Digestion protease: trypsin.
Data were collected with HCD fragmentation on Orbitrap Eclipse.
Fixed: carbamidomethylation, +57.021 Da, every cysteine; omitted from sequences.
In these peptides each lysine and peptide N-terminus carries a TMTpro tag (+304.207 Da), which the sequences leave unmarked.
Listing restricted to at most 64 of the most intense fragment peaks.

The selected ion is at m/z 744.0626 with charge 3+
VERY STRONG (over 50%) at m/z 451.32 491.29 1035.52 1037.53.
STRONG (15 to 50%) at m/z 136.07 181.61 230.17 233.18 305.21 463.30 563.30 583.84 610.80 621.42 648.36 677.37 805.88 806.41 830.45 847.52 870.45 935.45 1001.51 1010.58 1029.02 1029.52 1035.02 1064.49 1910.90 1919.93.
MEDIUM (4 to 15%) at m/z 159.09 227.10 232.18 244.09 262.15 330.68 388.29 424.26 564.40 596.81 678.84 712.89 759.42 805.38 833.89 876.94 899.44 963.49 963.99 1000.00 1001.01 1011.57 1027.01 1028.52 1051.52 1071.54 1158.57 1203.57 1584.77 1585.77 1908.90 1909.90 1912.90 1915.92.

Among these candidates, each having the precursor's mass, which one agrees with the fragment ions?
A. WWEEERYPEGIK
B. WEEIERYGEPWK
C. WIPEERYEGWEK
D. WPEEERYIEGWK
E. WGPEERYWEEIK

WWEEERYPEGIK, choice A. Per candidate, the matched b and y ions number 18 for A, 3 for B, 3 for C, 3 for D and 5 for E.

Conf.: firm
Interpreted peaks:
m/z 136.07: imm Y
m/z 159.09: imm W
m/z 227.10: int PE
m/z 305.21: tag ion
m/z 424.26: y5++
m/z 451.32: y1
m/z 463.30: a1
m/z 491.29: b1
m/z 564.40: y2
m/z 583.84: y7++
m/z 610.80: b6++
m/z 621.42: y3
m/z 648.36: y8++
m/z 677.37: b2
m/z 712.89: y9++
m/z 805.38: b9++
m/z 805.88: b9++ 13C
m/z 806.41: b3
m/z 833.89: b10++
m/z 847.52: y5
m/z 870.45: y11++
m/z 935.45: b4
m/z 1010.58: y6
m/z 1064.49: b5
m/z 1203.57: b6-NH3